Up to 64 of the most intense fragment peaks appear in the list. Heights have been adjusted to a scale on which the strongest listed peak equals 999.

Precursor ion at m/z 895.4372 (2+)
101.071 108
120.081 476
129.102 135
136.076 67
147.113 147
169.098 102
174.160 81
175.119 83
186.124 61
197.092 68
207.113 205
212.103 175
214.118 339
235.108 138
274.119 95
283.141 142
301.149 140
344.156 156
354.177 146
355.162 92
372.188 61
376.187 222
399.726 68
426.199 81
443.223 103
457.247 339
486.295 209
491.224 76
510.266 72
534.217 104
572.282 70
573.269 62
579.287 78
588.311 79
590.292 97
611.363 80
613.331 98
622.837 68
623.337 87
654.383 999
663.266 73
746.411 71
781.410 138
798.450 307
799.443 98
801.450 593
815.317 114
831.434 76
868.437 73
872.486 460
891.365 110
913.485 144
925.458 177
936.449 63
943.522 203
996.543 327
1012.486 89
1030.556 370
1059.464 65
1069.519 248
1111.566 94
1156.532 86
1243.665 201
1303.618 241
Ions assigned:
- Imm-Q, 101.071
- Imm-F, 120.081
- y1-H2O, 129.102
- y1, 147.113
- a2, 207.113
- b2, 235.108
- y8++, 399.726
- PAQNV internal, 510.266
- y6-NH3, 613.331
- y8-NH3, 781.410
- y8, 798.450
- b8, 891.365
- y10, 996.543
- y11, 1111.566
What it could be:
* SFSDELDPTPAQNVAAK - fair, 70%
* other - speculative, 30%
Neutral mass: 1788.860 Da

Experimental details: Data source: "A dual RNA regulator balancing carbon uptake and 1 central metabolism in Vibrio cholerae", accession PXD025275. The sample originates from Vibrio cholerae O1 biovar El Tor str. N16961. Anti-FLAG co-immunoprecipitation from mid-log LB cultures; SP3 cleanup, reduction, alkylation, trypsin digestion; nanoLC on Acclaim PepMap C18 (50 cm) coupled to Q Exactive Plus; Proteome Discoverer SequestHT search. Recorded for this sample: material: cell lysate immunoprecipitate; genotype: wild type with empty vector control; treatment: anti-FLAG pull-down; medium: LB; time: mid-log phase. Enzymatic digestion was performed using trypsin. Spectra were recorded on Q Exactive Plus using HCD fragmentation.